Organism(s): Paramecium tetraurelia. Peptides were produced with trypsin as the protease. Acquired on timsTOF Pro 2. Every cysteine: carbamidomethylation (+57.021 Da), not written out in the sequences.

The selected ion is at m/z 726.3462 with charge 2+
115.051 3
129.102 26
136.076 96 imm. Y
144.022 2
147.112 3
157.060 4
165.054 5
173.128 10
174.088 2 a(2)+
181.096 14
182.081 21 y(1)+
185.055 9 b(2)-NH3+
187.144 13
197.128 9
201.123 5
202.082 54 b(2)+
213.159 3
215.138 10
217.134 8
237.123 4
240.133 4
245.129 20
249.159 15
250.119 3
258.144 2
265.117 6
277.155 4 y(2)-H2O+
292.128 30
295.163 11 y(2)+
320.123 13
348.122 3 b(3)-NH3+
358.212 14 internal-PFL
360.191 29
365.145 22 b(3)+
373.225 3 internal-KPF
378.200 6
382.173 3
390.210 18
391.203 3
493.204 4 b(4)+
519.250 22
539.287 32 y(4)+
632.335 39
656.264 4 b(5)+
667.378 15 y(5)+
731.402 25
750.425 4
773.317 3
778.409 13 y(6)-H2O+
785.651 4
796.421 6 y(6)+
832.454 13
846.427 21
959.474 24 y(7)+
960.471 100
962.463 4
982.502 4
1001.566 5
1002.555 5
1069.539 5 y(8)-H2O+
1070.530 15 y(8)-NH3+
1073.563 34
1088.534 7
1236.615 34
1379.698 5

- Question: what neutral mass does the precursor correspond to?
  The calculation (m/z − 1.00728) × 2 returns 1450.678 Da.

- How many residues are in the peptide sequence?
  A total of 11 residues.

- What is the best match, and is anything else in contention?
  SNYQYEKPFLY, almost certain, 99%

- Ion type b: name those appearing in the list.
  b2, b3, b4 and b5.